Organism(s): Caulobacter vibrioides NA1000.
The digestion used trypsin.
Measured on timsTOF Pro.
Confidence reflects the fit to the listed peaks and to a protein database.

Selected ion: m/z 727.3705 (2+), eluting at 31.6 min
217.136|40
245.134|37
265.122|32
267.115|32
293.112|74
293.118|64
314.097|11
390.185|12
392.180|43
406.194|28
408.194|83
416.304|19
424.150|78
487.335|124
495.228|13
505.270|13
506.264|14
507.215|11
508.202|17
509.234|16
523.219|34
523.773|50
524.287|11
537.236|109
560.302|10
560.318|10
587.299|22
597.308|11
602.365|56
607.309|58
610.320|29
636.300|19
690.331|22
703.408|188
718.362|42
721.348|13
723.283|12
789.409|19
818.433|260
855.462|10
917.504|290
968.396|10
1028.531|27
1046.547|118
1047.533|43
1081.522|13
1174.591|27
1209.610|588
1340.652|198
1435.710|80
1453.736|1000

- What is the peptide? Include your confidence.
  1) LMYEVDTDALRK | almost certain

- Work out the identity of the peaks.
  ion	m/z
a2	217.136
b2	245.134
int YE	293.112
b3-H2O	390.185
int YEV	392.180
b3	408.194
int MYE	424.150
y4	487.335
int MYEV	523.219
y9^2	523.773
b4	537.236
y5	602.365
b5	636.300
y6	703.408
parent-H2O^2	718.362
y7	818.433
y8	917.504
y9-H2O	1028.531
y9	1046.547
y10	1209.610
y11	1340.652
parent	1453.736

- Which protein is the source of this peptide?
  Protein translocase subunit SecD (secD, A0A0H3C9Q4), residues 57 to 68.

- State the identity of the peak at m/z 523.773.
  m/z 523.773 corresponds to y9^2, i.e. the last 9 residues (EVDTDALRK), charge 2+.

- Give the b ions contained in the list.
  b2, b3, b4 and b5.